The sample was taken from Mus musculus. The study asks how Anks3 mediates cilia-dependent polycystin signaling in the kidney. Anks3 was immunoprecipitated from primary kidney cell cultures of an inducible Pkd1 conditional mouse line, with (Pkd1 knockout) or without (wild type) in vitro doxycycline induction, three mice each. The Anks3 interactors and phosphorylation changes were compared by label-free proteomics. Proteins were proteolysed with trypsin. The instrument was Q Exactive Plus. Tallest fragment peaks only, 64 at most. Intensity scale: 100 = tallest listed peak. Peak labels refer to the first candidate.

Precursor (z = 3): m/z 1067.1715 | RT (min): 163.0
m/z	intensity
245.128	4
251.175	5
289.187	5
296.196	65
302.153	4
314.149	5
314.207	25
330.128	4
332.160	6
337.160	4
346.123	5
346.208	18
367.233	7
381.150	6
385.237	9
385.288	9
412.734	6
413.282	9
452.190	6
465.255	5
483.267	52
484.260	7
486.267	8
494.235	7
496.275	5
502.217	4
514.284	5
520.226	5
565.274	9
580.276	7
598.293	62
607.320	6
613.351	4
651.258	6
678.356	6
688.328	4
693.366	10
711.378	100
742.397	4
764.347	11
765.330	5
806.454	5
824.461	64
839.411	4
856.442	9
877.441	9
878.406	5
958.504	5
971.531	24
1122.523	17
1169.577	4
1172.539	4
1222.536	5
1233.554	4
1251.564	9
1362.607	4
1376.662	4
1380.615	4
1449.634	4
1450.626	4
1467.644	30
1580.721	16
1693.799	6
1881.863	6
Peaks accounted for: y3 +AAK (289.19); y4 +G (346.21); y5 +H (483.27); y6 +D (598.29); y7 +L (711.38); y8 +I (824.46); y8^2 (412.73); y9 +F (971.53); y9^2 (486.27); y10 +C[Trioxidation] (1122.52); y11 +E (1251.56); y12 +E (1380.62); y13 +S (1467.64); y14 +L (1580.72); y15 +L (1693.80); y17 +GM (1881.86); y21^2 (1172.54); b3 +VTL (314.21); b6 +VAE (613.35); b7 +E (742.40); b8 +N (856.44); y7-18 (693.37); y8-18 (806.45); y11-18 (1233.55); y12-18 (1362.61); y13-18 (1449.63); y13-17 (1450.63); b3-18 (296.20); b8-17 (839.41); b11-18 (1169.58); int. PF (245.13); int. GML (302.15); int. PFS-18 (314.15); int. AEE (330.13); int. PFS (332.16); int. HGAA (337.16); int. SEE (346.12); int. DHGA (381.15); int. PFSMGM (651.26)
Peptide call: VTLVAEENPFSMGMLLSEEC[Trioxidation]FILDHGAAK
Reliability: 0.90
PTMs: trioxidation on C20; Elemental formula: C139H219N33O47S3; Precursor error: +0.1 ppm; Explained intensity: 80%; Protein's organism: Mus musculus; Neutral mass: 3198.493 Da; Order not shown by the fragments: V1-L3, V4-E6, P9-M12, G13-M14, A27-K29